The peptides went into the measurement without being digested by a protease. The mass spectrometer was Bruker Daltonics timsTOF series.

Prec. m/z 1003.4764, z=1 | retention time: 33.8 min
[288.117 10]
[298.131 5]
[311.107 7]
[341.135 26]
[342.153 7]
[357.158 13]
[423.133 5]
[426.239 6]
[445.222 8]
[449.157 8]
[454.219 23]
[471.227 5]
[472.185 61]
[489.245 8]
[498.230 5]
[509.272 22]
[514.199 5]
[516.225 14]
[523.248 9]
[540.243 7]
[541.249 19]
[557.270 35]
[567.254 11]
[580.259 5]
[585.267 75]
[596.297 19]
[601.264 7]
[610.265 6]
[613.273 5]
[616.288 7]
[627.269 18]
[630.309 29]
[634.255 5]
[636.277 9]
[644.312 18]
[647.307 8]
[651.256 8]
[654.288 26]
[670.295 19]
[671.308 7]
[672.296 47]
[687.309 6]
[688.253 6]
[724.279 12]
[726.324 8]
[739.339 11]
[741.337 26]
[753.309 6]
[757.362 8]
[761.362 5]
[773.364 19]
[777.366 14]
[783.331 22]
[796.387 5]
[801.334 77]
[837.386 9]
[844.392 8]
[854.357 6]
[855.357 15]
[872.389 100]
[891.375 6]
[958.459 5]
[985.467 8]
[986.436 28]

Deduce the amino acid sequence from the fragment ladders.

At charge 1+, a precursor m/z of 1003.4764 gives a neutral mass of 1002.469 Da.

Take a proton (1.007) as the start and read the b series from the N-terminus:
b 357.158: +356.151 = a gap, left open
b 472.185: +115.027 = D
b 585.267: +113.082 = L/I
b 672.296: +87.029 = S
b 801.334: +129.038 = E
b 872.389: +71.055 = A
Spacing between the final b ion and MH+ minus water: 113.08 = L/I

What the steps support is {356.151}DLSEAL; they leave the rest open. Any L could be I.

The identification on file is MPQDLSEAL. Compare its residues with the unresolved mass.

356.151 = MPQ (calculated 356.152)
The peptide's calculated mass is 1002.469 Da.

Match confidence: very strong
Fragment ions: [(288.117, "internal-SEA"), (357.158, "b3"), (472.185, "b4"), (557.270, "a5"), (567.254, "b5-18"), (585.267, "b5"), (644.312, "a6"), (647.307, "y6"), (654.288, "b6-18"), (670.295, "internal-PQDLSE"), (671.308, "internal-PQDLSE+i"), (672.296, "b6"), (757.362, "y7-18"), (783.331, "b7-18"), (801.334, "b7"), (844.392, "a8"), (854.357, "b8-18"), (855.357, "b8-17"), (872.389, "b8"), (985.467, "p-18"), (986.436, "p-17")]